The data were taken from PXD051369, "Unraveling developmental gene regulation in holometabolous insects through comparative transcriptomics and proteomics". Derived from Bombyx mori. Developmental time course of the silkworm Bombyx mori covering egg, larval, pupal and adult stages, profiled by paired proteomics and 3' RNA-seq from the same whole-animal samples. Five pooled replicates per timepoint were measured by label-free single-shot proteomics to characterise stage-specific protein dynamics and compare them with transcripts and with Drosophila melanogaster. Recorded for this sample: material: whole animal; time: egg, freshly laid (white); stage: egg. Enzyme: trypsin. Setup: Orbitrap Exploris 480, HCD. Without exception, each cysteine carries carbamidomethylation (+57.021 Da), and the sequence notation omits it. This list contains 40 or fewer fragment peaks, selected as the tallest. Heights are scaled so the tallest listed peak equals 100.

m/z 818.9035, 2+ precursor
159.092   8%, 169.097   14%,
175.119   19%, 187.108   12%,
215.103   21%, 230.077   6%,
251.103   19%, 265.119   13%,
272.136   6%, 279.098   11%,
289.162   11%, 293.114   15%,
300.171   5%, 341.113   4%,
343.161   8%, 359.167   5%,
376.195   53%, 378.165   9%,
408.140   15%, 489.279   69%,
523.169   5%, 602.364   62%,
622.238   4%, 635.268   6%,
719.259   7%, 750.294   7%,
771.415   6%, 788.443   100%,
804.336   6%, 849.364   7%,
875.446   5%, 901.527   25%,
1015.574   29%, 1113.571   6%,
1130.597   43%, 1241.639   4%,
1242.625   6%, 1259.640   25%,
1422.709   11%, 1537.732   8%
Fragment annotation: y1 at 175.119, y2 at 289.162, y3 at 376.195, y4 at 489.279, y5 at 602.364, y6 at 788.443, y7 at 901.527, y8 at 1015.574, y9 at 1130.597, y10 at 1259.640, y11 at 1422.709, y12 at 1537.732, b2 at 215.103, b3 at 378.165, b5 at 622.238, b7 at 849.364, y2-17 at 272.136, y3-17 at 359.167, y6-17 at 771.415, y9-17 at 1113.571, y10-18 at 1241.639, y10-17 at 1242.625, b6-17 at 719.259, a2 at 187.108, int. DN at 230.077, int. DY-28 at 251.103, int. YE-28 at 265.119, int. DY at 279.098, int. YE at 293.114, int. LW at 300.171, int. DNL at 343.161, int. DYE at 408.140, int. DYED at 523.169, imm(W) at 159.092
Sequence: VDYEDNLWILSNR (secure)
Mods: none; Calculated monoisotopic mass: 1635.7893 Da; Measured neutral mass: 1635.792 Da; Order taken from the database: none